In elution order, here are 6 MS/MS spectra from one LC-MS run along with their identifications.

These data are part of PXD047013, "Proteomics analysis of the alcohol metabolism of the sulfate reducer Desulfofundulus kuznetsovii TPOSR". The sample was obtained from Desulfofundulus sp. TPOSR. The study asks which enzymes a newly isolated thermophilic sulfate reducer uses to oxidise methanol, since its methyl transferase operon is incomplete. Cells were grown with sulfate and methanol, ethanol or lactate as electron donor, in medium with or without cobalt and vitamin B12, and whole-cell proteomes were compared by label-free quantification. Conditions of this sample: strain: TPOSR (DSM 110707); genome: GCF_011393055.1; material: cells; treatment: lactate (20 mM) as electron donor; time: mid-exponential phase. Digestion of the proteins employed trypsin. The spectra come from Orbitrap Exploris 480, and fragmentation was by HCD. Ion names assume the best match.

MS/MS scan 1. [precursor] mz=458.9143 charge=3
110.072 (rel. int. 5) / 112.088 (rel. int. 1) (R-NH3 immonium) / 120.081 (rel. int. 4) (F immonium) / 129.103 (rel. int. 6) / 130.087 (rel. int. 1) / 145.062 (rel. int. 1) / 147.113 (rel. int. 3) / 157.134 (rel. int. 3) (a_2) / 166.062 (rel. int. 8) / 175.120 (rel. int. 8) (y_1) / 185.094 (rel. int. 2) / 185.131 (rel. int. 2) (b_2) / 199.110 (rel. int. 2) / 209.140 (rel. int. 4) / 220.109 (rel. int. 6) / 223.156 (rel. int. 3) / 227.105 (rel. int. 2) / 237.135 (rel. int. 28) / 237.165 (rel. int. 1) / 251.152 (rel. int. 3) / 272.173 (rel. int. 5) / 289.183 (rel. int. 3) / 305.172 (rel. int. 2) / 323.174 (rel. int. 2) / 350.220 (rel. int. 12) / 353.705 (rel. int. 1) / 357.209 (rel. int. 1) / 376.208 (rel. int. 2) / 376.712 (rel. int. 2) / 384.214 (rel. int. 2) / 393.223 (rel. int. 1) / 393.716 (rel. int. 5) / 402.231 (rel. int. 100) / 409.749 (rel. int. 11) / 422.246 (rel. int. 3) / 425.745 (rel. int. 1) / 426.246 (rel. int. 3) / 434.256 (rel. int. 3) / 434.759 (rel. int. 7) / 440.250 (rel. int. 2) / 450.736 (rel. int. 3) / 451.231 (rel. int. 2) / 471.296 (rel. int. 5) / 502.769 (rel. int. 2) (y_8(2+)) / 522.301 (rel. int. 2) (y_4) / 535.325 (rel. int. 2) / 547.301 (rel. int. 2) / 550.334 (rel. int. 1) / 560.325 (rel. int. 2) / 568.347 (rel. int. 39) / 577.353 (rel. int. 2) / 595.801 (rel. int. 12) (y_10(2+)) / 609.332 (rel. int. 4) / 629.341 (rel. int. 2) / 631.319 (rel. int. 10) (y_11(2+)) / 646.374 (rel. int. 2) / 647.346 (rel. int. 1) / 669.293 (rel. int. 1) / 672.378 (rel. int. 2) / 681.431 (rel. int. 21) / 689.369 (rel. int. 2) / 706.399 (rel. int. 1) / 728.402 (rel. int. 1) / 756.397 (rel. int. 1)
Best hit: LAADRNPDFTVR [0.90]
Elemental formula: C59H95N19O19
Share of listed intensity explained: 12%
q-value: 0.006

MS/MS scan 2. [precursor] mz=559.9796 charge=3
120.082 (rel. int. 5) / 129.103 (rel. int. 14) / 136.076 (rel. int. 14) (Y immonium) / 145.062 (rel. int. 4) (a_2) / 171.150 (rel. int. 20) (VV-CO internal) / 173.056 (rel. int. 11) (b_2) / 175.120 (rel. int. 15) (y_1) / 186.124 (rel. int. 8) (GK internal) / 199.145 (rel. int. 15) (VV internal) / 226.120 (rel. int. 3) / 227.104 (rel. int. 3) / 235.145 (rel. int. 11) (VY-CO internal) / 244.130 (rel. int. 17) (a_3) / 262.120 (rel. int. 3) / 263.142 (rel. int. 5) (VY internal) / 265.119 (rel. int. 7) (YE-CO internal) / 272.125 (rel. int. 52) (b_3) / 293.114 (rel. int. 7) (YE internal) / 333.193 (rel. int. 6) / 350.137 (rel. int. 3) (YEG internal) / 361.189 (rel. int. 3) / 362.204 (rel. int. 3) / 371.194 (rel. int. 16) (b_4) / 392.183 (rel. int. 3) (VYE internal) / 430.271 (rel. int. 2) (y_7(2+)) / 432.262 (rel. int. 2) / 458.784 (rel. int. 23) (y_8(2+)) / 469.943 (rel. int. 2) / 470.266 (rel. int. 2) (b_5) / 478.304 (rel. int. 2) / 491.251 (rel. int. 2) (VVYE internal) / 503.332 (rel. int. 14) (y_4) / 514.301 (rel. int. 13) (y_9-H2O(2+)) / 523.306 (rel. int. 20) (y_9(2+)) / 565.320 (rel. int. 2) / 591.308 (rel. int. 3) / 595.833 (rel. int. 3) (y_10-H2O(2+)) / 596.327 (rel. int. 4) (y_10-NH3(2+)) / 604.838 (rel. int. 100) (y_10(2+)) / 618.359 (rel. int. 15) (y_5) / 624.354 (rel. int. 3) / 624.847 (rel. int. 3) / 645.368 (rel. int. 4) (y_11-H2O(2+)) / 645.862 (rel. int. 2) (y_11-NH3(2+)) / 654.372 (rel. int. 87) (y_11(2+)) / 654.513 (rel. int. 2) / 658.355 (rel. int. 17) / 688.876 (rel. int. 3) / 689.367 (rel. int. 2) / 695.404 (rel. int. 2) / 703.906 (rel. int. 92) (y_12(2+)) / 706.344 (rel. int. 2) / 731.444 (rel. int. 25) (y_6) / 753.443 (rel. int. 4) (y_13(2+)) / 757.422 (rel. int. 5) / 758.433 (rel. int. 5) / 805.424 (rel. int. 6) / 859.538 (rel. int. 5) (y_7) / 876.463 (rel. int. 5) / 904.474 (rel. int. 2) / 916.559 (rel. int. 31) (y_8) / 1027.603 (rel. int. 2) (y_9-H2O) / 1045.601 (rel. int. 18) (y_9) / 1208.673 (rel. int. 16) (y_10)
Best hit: DGVVVYEGKLDSLKR [0.99]
Elemental formula: C74H124N20O24
Share of listed intensity explained: 86%
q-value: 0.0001
Further peaks fit a co-eluting peptide: FGGVVPEVASR/2 at m/z 559.30, with b_3 262.120, b_4 361.189, y_6 658.355, y_7 757.422

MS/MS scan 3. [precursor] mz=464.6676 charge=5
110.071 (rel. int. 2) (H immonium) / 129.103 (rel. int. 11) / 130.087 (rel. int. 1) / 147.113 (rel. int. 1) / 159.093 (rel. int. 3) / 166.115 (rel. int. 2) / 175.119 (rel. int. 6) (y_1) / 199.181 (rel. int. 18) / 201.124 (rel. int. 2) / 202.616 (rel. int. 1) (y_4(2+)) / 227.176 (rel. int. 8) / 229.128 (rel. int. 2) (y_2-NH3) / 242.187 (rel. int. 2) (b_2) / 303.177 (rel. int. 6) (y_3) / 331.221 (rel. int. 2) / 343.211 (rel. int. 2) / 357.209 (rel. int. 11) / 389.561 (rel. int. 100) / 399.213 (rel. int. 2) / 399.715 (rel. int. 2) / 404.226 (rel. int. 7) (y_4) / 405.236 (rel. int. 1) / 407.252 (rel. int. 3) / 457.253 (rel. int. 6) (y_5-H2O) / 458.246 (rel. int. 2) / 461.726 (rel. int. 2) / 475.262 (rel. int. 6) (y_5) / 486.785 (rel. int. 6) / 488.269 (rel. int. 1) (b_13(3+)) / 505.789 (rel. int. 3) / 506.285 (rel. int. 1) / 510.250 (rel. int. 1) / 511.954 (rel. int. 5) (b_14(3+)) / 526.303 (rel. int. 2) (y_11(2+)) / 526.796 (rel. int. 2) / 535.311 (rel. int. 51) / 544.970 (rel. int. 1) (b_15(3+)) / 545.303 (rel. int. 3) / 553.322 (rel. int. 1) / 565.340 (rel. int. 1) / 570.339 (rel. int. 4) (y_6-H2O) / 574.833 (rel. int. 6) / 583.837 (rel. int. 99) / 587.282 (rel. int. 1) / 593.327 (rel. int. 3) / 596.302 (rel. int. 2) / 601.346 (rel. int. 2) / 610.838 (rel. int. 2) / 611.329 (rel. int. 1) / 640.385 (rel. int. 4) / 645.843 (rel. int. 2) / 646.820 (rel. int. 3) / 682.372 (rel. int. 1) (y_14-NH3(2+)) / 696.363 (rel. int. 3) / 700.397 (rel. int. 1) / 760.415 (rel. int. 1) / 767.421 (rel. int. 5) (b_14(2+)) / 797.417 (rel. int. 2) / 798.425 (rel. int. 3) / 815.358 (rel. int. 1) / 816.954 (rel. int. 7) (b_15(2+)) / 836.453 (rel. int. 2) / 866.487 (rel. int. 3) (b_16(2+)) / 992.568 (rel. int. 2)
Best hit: IKTPEKELEISHGAVVLATGAR [0.90]
Elemental formula: C102H175N29O32
Share of listed intensity explained: 15%
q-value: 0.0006
Further peaks fit a co-eluting peptide: RIHWPLEDPAR/3 at m/z 463.92, with y_3 343.211, b_3 407.252, y_5 587.282, b_4 593.327, y_7 797.417

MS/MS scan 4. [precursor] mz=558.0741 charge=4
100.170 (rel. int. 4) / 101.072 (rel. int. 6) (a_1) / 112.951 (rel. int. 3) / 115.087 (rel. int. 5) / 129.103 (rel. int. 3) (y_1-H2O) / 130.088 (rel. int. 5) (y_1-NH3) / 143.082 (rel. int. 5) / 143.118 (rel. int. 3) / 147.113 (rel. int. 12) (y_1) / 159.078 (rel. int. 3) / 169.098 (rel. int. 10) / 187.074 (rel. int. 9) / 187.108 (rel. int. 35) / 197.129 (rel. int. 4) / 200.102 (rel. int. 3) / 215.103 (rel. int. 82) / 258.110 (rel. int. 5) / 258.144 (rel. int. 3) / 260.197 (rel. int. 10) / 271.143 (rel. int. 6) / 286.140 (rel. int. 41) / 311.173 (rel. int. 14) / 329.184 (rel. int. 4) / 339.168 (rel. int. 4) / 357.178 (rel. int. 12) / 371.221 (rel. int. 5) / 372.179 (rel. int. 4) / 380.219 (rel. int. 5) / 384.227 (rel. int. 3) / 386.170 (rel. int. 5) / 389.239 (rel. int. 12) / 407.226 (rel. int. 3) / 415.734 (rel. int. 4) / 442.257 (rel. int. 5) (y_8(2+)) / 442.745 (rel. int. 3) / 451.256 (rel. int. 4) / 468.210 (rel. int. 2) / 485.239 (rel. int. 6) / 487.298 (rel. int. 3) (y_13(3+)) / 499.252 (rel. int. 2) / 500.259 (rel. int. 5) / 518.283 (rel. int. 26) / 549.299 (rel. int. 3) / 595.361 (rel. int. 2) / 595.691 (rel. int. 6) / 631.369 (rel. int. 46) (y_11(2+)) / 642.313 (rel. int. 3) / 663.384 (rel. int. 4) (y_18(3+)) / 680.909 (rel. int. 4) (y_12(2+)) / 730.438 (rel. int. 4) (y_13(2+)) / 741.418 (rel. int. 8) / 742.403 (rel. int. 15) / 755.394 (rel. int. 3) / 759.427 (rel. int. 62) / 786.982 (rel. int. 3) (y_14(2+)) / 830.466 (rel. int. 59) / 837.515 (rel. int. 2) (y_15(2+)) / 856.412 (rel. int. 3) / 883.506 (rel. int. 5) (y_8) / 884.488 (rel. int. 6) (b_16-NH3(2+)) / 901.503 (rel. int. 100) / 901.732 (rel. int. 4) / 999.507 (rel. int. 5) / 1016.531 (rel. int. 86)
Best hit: QLGEQTLVVKLHPNVQAQVK [0.90]
Elemental formula: C99H169N29O29
Share of listed intensity explained: 13%
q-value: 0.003

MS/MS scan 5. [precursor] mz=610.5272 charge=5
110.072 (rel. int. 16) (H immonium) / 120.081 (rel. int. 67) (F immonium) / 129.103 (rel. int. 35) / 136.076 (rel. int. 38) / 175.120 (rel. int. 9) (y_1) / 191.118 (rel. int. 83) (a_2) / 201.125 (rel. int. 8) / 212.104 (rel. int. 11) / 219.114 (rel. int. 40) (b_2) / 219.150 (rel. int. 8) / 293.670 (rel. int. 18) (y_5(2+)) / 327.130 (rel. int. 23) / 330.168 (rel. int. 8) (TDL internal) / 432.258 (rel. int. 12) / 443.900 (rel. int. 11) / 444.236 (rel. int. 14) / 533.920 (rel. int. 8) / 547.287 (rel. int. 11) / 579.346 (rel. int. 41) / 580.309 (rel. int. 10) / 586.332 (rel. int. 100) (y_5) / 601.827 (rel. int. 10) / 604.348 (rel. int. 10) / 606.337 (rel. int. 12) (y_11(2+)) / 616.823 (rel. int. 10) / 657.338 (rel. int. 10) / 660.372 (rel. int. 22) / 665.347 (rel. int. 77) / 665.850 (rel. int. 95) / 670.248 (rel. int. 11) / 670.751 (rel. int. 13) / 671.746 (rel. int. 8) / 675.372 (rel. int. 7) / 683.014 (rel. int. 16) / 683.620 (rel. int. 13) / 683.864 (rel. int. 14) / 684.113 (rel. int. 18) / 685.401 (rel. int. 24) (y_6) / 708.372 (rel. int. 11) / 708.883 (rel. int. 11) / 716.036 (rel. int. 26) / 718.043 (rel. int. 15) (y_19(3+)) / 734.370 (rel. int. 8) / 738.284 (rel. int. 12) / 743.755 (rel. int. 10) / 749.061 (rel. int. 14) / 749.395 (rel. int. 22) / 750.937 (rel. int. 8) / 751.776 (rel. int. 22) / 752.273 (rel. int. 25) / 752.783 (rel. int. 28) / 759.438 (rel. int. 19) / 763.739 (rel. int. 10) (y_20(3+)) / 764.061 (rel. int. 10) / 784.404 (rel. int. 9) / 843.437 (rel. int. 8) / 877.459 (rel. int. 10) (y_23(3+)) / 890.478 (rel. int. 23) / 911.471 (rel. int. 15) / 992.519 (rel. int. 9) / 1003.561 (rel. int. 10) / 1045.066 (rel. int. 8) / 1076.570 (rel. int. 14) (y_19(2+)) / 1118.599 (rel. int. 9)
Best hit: AFVTDLIHPEAVFM[Oxidation]LHGFGHKVPVQSR [0.90]
Elemental formula: C141H214N38O36S
Share of listed intensity explained: 33%
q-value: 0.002

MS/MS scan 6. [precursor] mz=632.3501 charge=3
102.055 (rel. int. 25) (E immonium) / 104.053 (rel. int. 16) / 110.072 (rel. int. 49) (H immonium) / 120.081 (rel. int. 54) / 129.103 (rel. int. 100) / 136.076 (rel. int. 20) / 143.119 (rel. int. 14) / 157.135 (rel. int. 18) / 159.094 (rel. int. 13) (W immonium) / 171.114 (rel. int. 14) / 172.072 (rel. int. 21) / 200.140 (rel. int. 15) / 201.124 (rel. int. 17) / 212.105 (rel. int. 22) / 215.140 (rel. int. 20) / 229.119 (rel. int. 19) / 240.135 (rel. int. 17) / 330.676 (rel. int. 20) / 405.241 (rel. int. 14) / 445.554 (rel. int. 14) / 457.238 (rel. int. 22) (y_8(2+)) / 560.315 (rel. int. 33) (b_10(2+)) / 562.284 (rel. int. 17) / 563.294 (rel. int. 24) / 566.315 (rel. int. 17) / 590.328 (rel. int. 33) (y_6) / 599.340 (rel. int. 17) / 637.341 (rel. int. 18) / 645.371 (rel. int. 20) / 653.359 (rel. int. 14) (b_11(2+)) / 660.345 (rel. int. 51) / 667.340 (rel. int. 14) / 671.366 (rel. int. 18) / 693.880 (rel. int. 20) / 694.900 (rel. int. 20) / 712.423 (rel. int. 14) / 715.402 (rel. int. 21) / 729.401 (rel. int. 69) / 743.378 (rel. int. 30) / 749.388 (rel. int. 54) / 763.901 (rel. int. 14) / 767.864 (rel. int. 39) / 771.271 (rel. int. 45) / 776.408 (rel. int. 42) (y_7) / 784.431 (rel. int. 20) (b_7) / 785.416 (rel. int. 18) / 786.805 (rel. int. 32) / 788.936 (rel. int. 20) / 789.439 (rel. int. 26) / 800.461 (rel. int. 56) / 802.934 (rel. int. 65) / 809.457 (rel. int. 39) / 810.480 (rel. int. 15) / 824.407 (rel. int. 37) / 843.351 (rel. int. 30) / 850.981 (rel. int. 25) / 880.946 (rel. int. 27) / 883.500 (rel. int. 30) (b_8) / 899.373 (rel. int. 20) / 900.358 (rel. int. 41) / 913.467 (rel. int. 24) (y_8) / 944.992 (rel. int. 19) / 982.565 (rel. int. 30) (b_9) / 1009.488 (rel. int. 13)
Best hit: RLESLANVVHWLSSGAR [0.90]
Elemental formula: C83H135N27O24
Share of listed intensity explained: 19%
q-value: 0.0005